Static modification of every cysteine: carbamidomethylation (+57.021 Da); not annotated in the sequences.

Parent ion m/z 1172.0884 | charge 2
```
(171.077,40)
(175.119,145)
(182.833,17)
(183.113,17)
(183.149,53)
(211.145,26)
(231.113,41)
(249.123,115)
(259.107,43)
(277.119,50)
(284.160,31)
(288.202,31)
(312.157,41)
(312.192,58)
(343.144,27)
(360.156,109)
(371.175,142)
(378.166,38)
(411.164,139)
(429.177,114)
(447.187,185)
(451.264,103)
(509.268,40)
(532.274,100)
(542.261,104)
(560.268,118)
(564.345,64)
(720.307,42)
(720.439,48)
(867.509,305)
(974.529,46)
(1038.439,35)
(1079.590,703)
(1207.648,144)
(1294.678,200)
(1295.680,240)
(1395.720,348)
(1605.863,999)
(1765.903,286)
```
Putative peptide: EFTSLCPITSQPDFGVIYIR
P(correct): 0.99
Other candidates: -
Chemical formula: C107H163N25O32S
Monoisotopic mass: 2342.1617 Da
Precursor error: +0.2 ppm
Intensity explained: 85%
Bonds covered: 14 of 19
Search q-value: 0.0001
Protein match: NADPH-dependent 7-cyano-7-deazaguanine reductase (queF, A0A377IPU2)
Measured neutral mass: 2342.162 Da
Order not fixed by the main ion series: E1-F2, S4-L5, P7-I8, P12-D13, G15-V16
What each peak is:
* 1605.863 = y14
* 1079.590 = y9
* 1395.720 = y12
* 867.509 = y7
* 1765.903 = y15
* 1295.680 = y11 M+1
* 1294.678 = y11
* 447.187 = b4-H2O
* 175.119 = y1
* 1207.648 = y10
* 371.175 = int(LCP)
* 560.268 = b5-H2O
* 249.123 = a2
* 360.156 = b3-H2O
* 451.264 = y3
* 564.345 = y4
* 312.192 = int(PIT)
* 183.149 = int(PI-CO)
* 277.119 = b2
* 720.439 = y6
* 259.107 = b2-H2O
* 720.307 = b6-H2O
* 378.166 = b3
* 288.202 = y2
* 211.145 = int(PI)

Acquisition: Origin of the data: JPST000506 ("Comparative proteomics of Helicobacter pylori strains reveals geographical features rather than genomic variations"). Conditions of this sample: organism: Helicobacter pylori. Proteolysis: trypsin.